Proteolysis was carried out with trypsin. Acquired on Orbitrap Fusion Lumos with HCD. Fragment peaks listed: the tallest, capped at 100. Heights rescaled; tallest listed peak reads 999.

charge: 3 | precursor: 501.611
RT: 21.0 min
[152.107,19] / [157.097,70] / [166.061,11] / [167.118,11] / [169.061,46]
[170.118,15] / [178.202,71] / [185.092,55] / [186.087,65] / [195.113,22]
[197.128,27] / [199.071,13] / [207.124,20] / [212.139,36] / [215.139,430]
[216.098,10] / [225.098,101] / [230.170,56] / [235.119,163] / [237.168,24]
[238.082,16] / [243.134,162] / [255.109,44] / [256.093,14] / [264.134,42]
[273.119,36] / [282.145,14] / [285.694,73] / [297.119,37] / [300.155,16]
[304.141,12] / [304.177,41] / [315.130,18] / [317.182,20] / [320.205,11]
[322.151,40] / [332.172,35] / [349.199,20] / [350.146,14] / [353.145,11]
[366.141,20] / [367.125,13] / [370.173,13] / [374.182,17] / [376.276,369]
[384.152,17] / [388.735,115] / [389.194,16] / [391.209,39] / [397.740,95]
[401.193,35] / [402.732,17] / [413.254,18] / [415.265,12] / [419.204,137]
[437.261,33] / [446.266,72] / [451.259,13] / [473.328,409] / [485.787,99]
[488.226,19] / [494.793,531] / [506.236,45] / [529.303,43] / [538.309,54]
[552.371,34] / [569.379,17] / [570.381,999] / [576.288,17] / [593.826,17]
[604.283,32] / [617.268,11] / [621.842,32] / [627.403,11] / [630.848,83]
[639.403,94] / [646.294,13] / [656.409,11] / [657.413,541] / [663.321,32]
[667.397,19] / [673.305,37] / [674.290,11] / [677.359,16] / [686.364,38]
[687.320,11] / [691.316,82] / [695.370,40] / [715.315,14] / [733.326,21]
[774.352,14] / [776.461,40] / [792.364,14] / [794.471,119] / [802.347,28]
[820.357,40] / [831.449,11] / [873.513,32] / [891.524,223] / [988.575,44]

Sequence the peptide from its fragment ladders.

The precursor, m/z 501.611 with charge state 3+, has neutral mass 1501.811 Da.

y ladder (C-terminus first), start = water + proton (19.018):
y1 376.276: +357.258 = K(+229.16)
y2 473.328: +97.052 = P
y3 570.381: +97.053 = P
y4 657.413: +87.032 = S
y5 794.471: +137.058 = H
y6 891.524: +97.053 = P
y7 988.575: +97.051 = P
Taking the last y ion from MH+ leaves 514.24 = an unread stretch

The b series goes from the N-terminus, and its starting value is a proton (1.007):
b2 243.134: +242.127 = perhaps E + L/I (order unknown)
b3 300.155: +57.021 = G

Between the cleavages of b 300.155 and y 988.575, by the precursor mass: 215.10 = perhaps N + T, or Q + S (order unknown)

Together the steps give (242.127 Da)G(215.10 Da)PPHSPPK[TMT6plex], with each open stretch written as its mass.

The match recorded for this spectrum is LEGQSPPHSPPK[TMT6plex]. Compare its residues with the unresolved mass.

242.127 Da is LE, whose residues add up to 242.127.
215.10 Da is QS, whose residues add up to 215.091.
The whole peptide comes to 1501.809 Da, against 1501.811 measured.

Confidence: 99%
Ion assignments: 376.276 is y(1); 473.328 is y(2); 237.168 is y(2)^2; 570.381 is y(3); 285.694 is y(3)^2; 657.413 is y(4); 794.471 is y(5); 397.740 is y(5)^2; 891.524 is y(6); 446.266 is y(6)^2; 988.575 is y(7); 494.793 is y(7)^2; 538.309 is y(8)^2; 630.848 is y(10)^2; 695.370 is y(11)^2; 243.134 is b(2); 300.155 is b(3); 552.371 is y(3)-H2O; 639.403 is y(4)-H2O; 320.205 is y(4)-H2O^2; 776.461 is y(5)-H2O; 388.735 is y(5)-H2O^2; 873.513 is y(6)-H2O; 437.261 is y(6)-H2O^2; 485.787 is y(7)-H2O^2; 529.303 is y(8)-H2O^2; 593.826 is y(9)-NH3^2; 621.842 is y(10)-H2O^2; 686.364 is y(11)-H2O^2; 282.145 is b(3)-H2O; 215.139 is a(2); 157.097 is SP-CO internal; 167.118 is PP-CO internal; 185.092 is SP internal; 186.087 is GQ internal; 195.113 is PP internal; 207.124 is PH-CO internal; 216.098 is QS internal; 225.098 is HS internal; 235.119 is PH internal; 255.109 is GQS-H2O internal; 273.119 is GQS internal; 297.119 is EGQ-H2O internal; 304.141 is PHS-H2O internal; 315.130 is EGQ internal; 322.151 is PHS internal; 332.172 is PPH internal; 370.173 is GQSP internal; 419.204 is SPPH internal; 230.170 is intact tag